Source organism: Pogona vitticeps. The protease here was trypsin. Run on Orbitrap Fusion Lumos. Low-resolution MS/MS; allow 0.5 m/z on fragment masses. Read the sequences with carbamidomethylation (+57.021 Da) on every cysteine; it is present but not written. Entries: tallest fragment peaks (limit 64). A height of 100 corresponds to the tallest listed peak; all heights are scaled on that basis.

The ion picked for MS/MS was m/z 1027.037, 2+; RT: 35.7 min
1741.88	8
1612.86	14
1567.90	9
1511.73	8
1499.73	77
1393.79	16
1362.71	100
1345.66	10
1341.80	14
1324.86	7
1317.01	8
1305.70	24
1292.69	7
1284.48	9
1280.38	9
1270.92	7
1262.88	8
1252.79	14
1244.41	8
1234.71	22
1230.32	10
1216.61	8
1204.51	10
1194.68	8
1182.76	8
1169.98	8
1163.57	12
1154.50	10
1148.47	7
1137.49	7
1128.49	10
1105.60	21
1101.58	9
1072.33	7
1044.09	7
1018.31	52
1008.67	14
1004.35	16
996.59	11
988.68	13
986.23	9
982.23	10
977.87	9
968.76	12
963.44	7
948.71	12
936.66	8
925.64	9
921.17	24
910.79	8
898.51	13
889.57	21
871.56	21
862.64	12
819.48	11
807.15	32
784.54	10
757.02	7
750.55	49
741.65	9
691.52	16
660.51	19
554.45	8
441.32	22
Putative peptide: VIVEIHGAETDNDKKQTR (0.99)
Modifications: none; Elemental formula: C86H145N27O31; Backbone bonds with an ion: 10 of 17; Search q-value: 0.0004; Protein: Phosphoinositide phospholipase C (PLCD1, A0A6J0URU8); Protein positions: 675-692; Species: Pogona vitticeps; Precursor neutral mass: 2052.059 Da
Peak labels: 441.32 b4, 554.45 b5, 660.51 y5, 691.52 b6, 750.55 y13 2+, 807.15 y14 2+, 819.48 b8, 862.64 y15-H2O 2+, 871.56 y7-H2O or y15 2+, 889.57 y7, 921.17 y16 2+, 948.71 b9, 1018.31 prec-H2O 2+, 1105.60 y9, 1216.61 y10-H2O, 1234.71 y10, 1305.70 y11, 1345.66 y12-NH3, 1362.71 y12, 1393.79 b13, 1499.73 y13, 1612.86 y14, 1741.88 y15